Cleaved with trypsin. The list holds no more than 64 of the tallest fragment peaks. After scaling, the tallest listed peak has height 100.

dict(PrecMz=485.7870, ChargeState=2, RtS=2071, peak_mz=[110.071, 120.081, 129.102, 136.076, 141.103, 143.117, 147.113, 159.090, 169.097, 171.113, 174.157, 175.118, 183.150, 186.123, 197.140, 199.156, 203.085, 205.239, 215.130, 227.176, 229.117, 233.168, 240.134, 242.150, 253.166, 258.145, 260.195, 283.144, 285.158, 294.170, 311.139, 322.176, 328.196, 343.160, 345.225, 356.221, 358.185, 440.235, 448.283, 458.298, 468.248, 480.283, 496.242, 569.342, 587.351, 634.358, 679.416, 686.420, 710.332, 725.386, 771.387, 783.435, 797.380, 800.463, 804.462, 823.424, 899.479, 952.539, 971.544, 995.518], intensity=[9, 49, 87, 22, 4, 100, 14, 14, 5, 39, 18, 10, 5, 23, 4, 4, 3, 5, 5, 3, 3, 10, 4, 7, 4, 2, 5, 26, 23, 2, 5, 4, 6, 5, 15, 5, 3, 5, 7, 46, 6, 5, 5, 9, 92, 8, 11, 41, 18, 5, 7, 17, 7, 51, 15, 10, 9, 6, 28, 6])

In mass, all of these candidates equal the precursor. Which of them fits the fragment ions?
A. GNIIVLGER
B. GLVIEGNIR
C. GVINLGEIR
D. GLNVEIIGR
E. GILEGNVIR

D
Matches among the b and y ions: 3 for A, 3 for B, 2 for C, 7 for D and 3 for E.

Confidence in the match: secure, 98%
Peak labels:
143.117  a2
171.113  b2
175.118  y1
227.176  internal-II
229.117  internal-VE
285.158  b3
328.196  y3-NH3
343.160  internal-NVE
345.225  y3
496.242  b5-NH3
569.342  y5-H2O
587.351  y5
686.420  y6
783.435  y7-NH3
800.463  y7